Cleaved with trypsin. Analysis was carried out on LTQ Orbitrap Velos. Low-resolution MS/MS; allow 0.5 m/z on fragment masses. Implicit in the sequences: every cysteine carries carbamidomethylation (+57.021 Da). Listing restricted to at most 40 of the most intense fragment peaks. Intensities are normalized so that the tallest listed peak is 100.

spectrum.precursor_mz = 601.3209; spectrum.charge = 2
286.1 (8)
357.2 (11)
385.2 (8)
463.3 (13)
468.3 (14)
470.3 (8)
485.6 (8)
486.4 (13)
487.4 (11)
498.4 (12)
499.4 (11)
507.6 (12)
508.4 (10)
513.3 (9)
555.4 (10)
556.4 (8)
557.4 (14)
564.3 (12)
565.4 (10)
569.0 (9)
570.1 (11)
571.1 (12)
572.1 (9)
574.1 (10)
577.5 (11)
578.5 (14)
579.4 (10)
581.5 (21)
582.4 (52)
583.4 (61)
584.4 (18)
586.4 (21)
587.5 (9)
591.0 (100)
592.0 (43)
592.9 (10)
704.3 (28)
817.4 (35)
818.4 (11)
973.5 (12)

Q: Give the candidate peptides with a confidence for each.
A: VEGVLLQCQR
ID confidence: 99%

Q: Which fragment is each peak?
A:
- b3, 286.1
- a4, 357.2
- b4, 385.2
- y3, 463.3
- a5, 470.3
- b5, 498.4
- a6, 583.4
- y5, 704.3
- y6, 817.4
- y6 M+1, 818.4
- y8, 973.5